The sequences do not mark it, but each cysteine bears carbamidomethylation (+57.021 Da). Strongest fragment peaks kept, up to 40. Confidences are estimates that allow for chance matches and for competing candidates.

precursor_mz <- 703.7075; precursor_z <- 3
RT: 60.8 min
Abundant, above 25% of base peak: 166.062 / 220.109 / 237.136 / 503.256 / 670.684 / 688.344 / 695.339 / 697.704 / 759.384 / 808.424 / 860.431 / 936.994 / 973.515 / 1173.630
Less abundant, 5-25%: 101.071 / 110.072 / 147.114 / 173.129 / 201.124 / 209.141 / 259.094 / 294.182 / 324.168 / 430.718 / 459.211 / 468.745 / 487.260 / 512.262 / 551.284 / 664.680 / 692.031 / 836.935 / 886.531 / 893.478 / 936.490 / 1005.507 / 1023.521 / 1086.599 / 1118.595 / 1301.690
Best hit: VHSIEEIQSLITAHEQFK
Probability correct: 99%
Calculated mass: 2108.0902 Da | Precursor error: +5.0 ppm | Explained intensity: 88% | Cleavages seen: 15 of 17 | Measured neutral mass: 2108.101 Da | Residues the ladder does not order: E15-Q16
Peak assignments: b2 237.136, y7 860.431, y16++ 936.994, y8 973.515, b6 695.339, y10 1173.630, y17+++ 670.684, p-H2O+++ 697.704, y6 759.384, b9-H2O++ 503.256, b7 808.424, y5 688.344, b9++ 512.262, a2 209.141, internal-SIEE 459.211, b3 324.168, y11 1301.690, y9 1086.599, b9 1023.521, y15++ 893.478, b8++ 468.745, y14++ 836.935, y1 147.114, y7++ 430.718, y8++ 487.260, y4 551.284, internal-EE 259.094, Imm-H 110.072, Imm-Q 101.071, internal-SI 201.124, b10-H2O 1118.595, b8 936.490, internal-SI-CO 173.129, y2 294.182

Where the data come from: The biological source of the sample is Homo sapiens. These are HCD spectra.